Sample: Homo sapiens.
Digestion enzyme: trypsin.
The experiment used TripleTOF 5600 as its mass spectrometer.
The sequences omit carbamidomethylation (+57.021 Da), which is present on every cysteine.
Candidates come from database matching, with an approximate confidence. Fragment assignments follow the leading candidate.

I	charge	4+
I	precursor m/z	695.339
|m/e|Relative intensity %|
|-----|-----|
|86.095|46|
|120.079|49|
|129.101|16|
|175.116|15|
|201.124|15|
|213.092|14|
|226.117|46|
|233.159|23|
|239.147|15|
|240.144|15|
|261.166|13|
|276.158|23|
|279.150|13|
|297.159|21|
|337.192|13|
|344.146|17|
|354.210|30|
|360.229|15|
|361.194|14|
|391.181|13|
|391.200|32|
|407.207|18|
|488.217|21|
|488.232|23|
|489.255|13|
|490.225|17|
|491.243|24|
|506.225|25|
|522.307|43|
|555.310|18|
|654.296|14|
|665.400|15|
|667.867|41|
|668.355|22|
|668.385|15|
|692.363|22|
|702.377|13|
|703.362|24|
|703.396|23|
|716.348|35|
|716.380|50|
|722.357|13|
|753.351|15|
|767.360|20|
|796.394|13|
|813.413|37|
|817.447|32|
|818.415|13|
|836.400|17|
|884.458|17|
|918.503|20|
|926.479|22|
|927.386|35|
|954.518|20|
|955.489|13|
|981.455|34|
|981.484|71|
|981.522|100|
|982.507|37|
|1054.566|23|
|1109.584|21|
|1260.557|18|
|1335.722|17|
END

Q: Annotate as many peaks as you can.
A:
| m/z | ion |
|---|---|
| 175.12 | y1 +R |
| 391.20 | y3 +TD |
| 506.23 | y4 +D |
| 716.35 | y6 +PL |
| 813.41 | y7 +P |
| 407.21 | y7++ |
| 884.46 | y8 +A |
| 981.48 | y9 +P |
| 1109.58 | y10 +K |
| 555.31 | y10++ |
| 667.87 | y12++ +PQ |
| 703.36 | y13++ +A |
| 817.45 | y15++ +DL |
| 926.48 | y17++ +FA |
| 360.23 | b3 +FLV |
| 767.36 | b6 +EDY |
| 927.39 | b7 +C |
| 488.22 | y4-H2O |
| 796.39 | y7-NH3 |
| 344.15 | int VED |
| 354.21 | int PQK |
| 522.31 | int PQKPA |
| 86.10 | imm(L/I) |
| 120.08 | imm(F) |

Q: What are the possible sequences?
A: FLVEDYCFADLAPQKPAPPLDTDR
Confidence: firm

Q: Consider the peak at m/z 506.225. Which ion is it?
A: m/z 506.225 is labelled y4, which refers to the last 4 residues (DTDR), charge 1+.

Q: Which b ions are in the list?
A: b3, b6 and b7.

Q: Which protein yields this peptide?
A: DNA polymerase delta subunit 2 (POLD2, P49005), residues 171 to 194.